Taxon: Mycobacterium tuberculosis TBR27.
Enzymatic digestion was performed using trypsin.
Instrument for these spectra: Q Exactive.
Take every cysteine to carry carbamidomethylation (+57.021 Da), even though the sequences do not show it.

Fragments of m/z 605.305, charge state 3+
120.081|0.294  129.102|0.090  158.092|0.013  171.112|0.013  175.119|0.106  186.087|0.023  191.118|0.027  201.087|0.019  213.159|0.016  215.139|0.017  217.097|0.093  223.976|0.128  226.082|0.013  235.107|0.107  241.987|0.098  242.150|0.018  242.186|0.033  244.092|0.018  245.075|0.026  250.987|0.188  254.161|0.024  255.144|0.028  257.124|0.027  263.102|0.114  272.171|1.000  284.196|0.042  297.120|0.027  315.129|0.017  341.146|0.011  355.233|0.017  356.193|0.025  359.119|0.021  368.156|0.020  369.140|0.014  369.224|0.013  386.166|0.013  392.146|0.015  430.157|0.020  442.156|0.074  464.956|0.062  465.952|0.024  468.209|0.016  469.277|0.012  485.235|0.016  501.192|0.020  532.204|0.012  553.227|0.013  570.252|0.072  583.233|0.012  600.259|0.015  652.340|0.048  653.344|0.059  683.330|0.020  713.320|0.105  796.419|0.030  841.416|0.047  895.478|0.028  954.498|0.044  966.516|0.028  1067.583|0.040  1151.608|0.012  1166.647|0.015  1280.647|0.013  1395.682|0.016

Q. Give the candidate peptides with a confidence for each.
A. FDENAAVIIKPDNDPR (99%)

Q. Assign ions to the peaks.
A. y1 at 175.12; y2 at 272.17; y6 at 713.32; y7 at 841.42; y8 at 954.50; y9 at 1067.58; y10 at 1166.65; b2 at 263.10; b3 at 392.15; y1-NH3 at 158.09; y2-H2O at 254.16; y2-NH3 at 255.14; a2 at 235.11; int(AV) at 171.11; int(NA) at 186.09; int(VI) at 213.16; int(EN-H2O) at 226.08; int(AAV) at 242.15; int(IK) at 242.19; int(EN) at 244.09; int(DE) at 245.08; int(NAA) at 257.12; int(AVI) at 284.20; int(ENA-H2O) at 297.12; int(ENA) at 315.13; int(AAVI) at 355.23; int(NAAV) at 356.19; int(DEN) at 359.12; int(ENAA) at 386.17; int(DENA) at 430.16; int(PDND) at 442.16; Imm-F at 120.08

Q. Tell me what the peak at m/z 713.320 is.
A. m/z: 713.320 | Ion: y6 | Description: the last 6 residues (PDNDPR), charge 1+

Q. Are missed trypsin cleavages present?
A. None were missed.

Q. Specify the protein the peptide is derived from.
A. Large ribosomal subunit protein uL14 (rplN, P9WHD9), residues 79 to 94.